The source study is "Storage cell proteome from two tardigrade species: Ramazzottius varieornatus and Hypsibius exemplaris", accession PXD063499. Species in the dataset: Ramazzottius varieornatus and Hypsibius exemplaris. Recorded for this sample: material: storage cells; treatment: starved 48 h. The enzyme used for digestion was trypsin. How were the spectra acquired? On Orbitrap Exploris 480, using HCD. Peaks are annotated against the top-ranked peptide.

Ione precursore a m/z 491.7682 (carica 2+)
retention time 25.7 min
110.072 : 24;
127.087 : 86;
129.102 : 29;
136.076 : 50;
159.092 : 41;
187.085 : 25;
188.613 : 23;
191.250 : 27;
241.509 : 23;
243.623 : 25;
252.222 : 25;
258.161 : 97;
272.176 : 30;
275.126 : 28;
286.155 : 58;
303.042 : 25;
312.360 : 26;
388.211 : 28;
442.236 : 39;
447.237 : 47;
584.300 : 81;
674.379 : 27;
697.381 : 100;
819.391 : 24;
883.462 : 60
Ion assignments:
110.07: H immonium
129.10: y1-H2O
136.08: Y immonium
159.09: W immonium
258.16: a2
275.13: internal HH
286.16: b2
388.21: internal IHH
442.24: y6++
447.24: y3
584.30: y4
697.38: y5
883.46: y6
Ranked matches:
1. VWIHHYK | 95%
Modified residues: none
Molecular formula: C49H67N13O9
Monoisotopic mass: 981.5185 Da
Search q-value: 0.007
From protein: Secretory-abundant heat soluble protein 2 (SAHS2, J7MAN2)
Protein positions: 72-78
Taxon: Ramazzottius varieornatus
Observed mass: 981.522 Da
Residues the ladder does not order: H5-K7